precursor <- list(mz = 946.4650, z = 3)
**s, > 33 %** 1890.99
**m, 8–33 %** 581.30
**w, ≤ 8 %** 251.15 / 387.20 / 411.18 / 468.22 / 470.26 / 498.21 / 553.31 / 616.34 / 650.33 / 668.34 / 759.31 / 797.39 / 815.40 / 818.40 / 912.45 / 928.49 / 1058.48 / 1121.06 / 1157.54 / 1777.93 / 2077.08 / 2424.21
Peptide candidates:
#1 C(+57.02)LHSVGKPLKEGEKDVLWPC(+57.02)DPDR via the M+2 peak (90%)
Modifications: carbamidomethylation on C1 and carbamidomethylation on C20
Chemical formula: C123H195N35O38S2
Monoisotopic mass: 2834.3844 Da
Explained intensity: 14%
Cleavages seen: 6 of 23
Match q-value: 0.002
Stretches of unproven order: C1-H3, V5-D15, L17-W18, P19-D21, P22-R24
Fragment assignments: 387.20 is y3, 759.31 is y6, 1058.48 is y8, 1157.54 is y9, 411.18 is b3, 498.21 is b4, 1777.93 is b16, 2077.08 is b18, 251.15 is internal-LH

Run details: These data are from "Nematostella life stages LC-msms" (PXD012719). Taxon: Nematostella vectensis. Enzyme: trypsin. Mass spectrometer used: Q Exactive. Charge deconvolution was applied to those fragments whose charge was readable.